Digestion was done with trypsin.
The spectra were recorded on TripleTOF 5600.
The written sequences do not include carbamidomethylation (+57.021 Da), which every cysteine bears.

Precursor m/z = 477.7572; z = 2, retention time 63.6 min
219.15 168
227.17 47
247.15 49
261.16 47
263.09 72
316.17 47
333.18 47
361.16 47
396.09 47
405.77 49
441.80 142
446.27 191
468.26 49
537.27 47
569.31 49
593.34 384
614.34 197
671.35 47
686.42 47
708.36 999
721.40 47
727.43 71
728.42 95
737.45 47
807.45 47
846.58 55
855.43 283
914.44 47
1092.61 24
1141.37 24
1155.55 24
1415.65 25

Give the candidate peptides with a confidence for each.
VFDFLTGR (prob. 0.99)

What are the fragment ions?
219.15 (a2), 247.15 (b2), 333.18 (y3), 446.27 (y4), 593.34 (y5), 708.36 (y6), 855.43 (y7)

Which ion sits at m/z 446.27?
At m/z 446.27: y4, corresponding to the last 4 residues (LTGR), charge 1+.